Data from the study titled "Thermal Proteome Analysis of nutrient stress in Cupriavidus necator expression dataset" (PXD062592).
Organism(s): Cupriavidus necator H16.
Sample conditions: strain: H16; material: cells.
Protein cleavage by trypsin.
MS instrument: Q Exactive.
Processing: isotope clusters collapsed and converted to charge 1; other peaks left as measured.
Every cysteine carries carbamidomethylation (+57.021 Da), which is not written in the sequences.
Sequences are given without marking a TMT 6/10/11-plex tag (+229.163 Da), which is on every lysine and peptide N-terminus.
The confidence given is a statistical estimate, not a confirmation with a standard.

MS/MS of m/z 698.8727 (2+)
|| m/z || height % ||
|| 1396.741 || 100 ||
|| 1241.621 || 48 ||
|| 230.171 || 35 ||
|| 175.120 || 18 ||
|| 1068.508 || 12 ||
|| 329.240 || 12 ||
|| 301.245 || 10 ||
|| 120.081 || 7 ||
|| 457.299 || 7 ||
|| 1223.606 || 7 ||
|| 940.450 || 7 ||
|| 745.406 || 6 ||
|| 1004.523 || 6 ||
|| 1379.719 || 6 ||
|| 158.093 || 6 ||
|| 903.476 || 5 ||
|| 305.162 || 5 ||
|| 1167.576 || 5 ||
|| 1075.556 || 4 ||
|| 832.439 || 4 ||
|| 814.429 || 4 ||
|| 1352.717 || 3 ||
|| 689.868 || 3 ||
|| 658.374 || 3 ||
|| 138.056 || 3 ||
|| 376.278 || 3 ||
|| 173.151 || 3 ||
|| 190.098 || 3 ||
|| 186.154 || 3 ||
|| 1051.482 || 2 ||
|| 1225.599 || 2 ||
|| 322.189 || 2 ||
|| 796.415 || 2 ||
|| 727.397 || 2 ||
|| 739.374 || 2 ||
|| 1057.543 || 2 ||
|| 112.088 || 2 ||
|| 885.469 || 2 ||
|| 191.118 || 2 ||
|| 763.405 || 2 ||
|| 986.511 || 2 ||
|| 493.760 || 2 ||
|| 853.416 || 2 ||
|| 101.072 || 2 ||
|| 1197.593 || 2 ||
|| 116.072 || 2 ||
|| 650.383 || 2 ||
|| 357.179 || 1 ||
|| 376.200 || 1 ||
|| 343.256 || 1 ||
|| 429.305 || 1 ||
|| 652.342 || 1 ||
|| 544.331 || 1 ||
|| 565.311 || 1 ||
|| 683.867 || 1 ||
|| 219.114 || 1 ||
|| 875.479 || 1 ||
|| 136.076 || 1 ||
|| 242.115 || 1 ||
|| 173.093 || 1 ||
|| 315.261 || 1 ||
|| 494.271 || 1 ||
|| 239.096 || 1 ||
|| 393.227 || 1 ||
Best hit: VQSNSSATAFR
Confidence in the match: 99%
Modified residues: only the fixed ones | Elemental formula: C56[13C]4H98N17[15N]O20 | Calculated monoisotopic mass: 1395.7309 Da | Precursor error: -0.1 ppm | Share of listed intensity explained: 72% | Backbone bonds with an ion: 10 of 10 | Protein: ABC-type transporter, permease component: HAAT family (urtC, Q0KCQ3) | Position in protein: 4-14 | Precursor neutral mass: 1395.731 Da
Assigned peaks: 101.072 [immonium Q], 112.088 [immonium R-17], 120.081 [immonium F], 158.093 [y1-17], 175.120 [y1], 230.171 [intact tag], 301.245 [a1], 305.162 [y2-17], 322.189 [y2], 329.240 [b1], 376.200 [y3-17], 393.227 [y3], 429.305 [a2], 457.299 [b2], 494.271 [y4], 544.331 [b3], 565.311 [y5], 652.342 [y6], 658.374 [b4], 689.868 [p-18^2+], 727.397 [b5-18], 739.374 [y7], 745.406 [b5], 814.429 [b6-18], 832.439 [b6], 853.416 [y8], 875.479 [a7], 885.469 [b7-18], 903.476 [b7], 940.450 [y9], 986.511 [b8-18], 1004.523 [b8], 1051.482 [y10-17], 1057.543 [b9-18], 1068.508 [y10], 1075.556 [b9], 1396.741 [p]